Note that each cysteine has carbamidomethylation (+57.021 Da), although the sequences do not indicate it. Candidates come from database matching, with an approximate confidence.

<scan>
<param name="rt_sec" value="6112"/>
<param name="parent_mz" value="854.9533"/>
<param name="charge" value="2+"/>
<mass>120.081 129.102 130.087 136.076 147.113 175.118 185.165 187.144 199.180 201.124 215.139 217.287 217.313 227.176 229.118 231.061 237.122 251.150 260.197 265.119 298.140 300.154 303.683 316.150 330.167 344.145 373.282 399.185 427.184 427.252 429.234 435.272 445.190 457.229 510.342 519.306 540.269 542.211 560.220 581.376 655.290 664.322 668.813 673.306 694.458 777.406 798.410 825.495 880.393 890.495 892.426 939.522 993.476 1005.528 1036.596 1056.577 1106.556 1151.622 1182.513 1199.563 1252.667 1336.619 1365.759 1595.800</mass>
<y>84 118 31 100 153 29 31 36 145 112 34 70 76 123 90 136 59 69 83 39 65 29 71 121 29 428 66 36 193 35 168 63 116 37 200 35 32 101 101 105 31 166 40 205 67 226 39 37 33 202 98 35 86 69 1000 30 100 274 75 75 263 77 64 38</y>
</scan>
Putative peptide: INDLTDPNMLAHLLK at M+1
Estimated confidence: 0.90
Other candidates: none
Modified residues: none; Explained intensity: 42%; Bonds covered: 11 of 14; Neutral mass: 1707.892 Da (M+1 peak); Residues whose order the peaks leave open: I1-D3, P7-N8
Fragment ions: y1 147.113, y2 260.197, y3 373.282, y4 510.342, y5 581.376, y6 694.458, y7 825.495, y9 1036.596, y10 1151.622, y11 1252.667, y12 1365.759, y1-H2O 129.102, y1-NH3 130.087, b5-NH3 540.269, b6-NH3 655.290, int(DLT) 330.167, int(LAHL) 435.272, int(DLTD) 445.190, int(PNMLAH) 664.322

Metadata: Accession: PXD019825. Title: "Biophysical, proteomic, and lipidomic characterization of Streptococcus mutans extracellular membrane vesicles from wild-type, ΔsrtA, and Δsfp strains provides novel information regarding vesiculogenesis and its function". The sample was taken from Streptococcus mutans serotype C. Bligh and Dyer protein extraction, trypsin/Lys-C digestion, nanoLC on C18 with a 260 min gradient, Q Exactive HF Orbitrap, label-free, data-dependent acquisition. Protease: trypsin. The mass spectrometer used for acquisition was Q Exactive HF.